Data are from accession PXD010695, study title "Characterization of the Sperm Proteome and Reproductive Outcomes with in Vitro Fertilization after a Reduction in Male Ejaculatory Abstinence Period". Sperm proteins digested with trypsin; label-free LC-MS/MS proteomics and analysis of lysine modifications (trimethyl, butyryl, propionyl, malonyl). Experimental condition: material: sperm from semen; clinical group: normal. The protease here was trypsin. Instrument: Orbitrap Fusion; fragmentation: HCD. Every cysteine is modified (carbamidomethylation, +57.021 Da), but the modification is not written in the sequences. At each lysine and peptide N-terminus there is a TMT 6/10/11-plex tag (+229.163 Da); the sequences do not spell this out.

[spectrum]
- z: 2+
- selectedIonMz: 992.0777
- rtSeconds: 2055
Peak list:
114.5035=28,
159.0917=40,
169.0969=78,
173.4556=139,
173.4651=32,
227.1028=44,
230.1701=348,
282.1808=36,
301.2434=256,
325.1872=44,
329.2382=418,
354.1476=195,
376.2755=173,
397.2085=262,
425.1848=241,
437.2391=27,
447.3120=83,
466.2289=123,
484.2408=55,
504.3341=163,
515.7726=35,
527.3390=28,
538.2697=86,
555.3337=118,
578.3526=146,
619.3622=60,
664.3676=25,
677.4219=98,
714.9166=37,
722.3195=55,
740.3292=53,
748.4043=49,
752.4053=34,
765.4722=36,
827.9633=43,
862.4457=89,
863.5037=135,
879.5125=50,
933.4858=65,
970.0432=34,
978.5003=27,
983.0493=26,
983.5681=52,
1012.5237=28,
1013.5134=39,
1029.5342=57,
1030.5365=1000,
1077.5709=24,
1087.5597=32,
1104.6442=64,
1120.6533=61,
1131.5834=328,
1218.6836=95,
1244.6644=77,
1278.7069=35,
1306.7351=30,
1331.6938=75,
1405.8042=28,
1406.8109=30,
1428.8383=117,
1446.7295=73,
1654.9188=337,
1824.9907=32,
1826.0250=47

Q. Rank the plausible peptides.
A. VPEPINLQWVMAK, confident, 99%

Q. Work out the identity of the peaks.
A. 376.2755 (y1); 447.3120 (y2); 578.3526 (y3); 677.4219 (y4); 863.5037 (y5); 1104.6442 (y7); 1218.6836 (y8); 714.9166 (y10++); 1654.9188 (y12); 827.9633 (y12++); 329.2382 (b1); 555.3337 (b3); 765.4722 (b5); 879.5125 (b6); 1120.6533 (b8); 1306.7351 (b9); 1405.8042 (b10); 301.2434 (a1); 527.3390 (a3); 983.5681 (parent-NH3++); 325.1872 (internal-PIN); 437.2391 (internal-PEPI); 664.3676 (internal-PEPINL); 752.4053 (internal-PINLQW); 159.0917 (W immonium); 230.1701 (intact tag); 1406.8109 (b10 isotope)